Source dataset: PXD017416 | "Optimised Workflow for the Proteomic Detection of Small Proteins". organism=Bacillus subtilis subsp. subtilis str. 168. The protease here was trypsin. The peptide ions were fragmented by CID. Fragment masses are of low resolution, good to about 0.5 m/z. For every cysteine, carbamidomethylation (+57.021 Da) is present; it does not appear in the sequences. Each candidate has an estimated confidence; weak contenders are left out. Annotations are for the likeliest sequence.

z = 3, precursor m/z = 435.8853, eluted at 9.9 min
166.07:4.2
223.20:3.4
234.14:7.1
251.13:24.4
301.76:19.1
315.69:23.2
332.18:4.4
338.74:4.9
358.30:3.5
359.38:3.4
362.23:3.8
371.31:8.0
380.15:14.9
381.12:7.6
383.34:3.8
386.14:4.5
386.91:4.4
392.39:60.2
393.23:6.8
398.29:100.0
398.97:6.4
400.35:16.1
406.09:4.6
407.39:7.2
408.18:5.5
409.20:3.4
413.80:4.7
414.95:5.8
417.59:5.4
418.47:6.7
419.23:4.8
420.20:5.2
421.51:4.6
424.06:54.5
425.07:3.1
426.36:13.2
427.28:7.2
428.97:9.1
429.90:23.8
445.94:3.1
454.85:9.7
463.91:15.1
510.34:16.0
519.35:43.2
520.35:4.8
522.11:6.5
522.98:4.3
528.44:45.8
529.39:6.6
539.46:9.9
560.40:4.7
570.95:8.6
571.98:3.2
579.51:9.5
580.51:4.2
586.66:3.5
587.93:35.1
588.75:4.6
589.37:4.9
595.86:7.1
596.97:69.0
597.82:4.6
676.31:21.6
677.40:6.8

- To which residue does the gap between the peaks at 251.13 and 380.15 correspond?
  The residue matching the gap of 129.02 is glutamate (E), residue mass 129.04.

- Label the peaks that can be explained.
  251.13 b2 | 315.69 b5^2 | 332.18 y3 | 380.15 b3 | 398.29 y10^3 or y7-H2O^2 | 424.06 b7^2 | 429.90 precursor-H2O^3 | 454.85 y8-H2O^2 | 463.91 y8^2 | 528.44 y9^2 | 570.95 b10-H2O^2 | 587.93 y10-H2O^2 | 589.37 y5 | 596.97 y10^2 | 676.31 y6 | 677.40 y6 13C

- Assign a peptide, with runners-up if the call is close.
  IHELHSEKPSE, 99%

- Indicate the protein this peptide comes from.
  Ribosome-binding factor A (rbfA, P32731), residues 107 to 117.

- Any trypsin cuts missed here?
  Missed cleavages: none.

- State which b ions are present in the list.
  b2, b3, b5 and b7.